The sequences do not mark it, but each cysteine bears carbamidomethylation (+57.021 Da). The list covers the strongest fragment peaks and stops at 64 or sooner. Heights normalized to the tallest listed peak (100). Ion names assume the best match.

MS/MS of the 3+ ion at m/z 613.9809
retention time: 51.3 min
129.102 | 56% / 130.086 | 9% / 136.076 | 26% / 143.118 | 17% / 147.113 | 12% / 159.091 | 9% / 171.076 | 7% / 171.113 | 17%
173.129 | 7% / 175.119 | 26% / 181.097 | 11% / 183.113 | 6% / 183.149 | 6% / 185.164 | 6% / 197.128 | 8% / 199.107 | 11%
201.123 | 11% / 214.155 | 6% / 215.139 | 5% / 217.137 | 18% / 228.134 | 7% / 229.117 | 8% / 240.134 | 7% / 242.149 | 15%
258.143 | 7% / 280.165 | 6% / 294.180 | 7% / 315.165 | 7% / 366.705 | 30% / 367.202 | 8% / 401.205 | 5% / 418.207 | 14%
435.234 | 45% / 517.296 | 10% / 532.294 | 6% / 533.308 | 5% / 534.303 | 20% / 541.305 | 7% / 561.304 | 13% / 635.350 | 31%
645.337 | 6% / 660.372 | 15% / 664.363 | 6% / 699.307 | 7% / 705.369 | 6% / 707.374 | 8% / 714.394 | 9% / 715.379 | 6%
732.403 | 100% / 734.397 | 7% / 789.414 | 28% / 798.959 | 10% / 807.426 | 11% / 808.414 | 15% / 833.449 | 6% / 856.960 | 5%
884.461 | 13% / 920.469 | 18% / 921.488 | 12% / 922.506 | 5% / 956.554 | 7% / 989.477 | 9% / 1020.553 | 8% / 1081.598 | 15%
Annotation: 175.12 = y1 | 435.23 = y3 | 534.30 = y4 | 635.35 = y5 | 732.40 = y6 | 366.71 = y6++ | 833.45 = y7 | 561.30 = b5 | 660.37 = b6 | 789.41 = b7 | 418.21 = y3-NH3 | 714.39 = y6-H2O | 715.38 = y6-NH3 | 989.48 = b9-H2O | 533.31 = a5 | 920.47 = p++ | 171.11 = internal TP-CO | 173.13 = internal TV-CO | 181.10 = internal TP-H2O | 183.11 = internal TV-H2O | 197.13 = internal VP | 199.11 = internal TP | 201.12 = internal TV | 229.12 = internal VE | 136.08 = Y immonium
Peptide candidates:
1. KFGVEVEMSTPTVPYR, probability 0.99
Explained intensity: 56% | Neutral mass: 1838.921 Da | Order not fixed by the main ion series: K1-E5, M8-S9, P14-Y15

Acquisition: In terms of species, the sample is from Moorella thermoacetica ATCC 39073. Protease: trypsin. Fragmentation by HCD; spectra measured on Exactive Plus.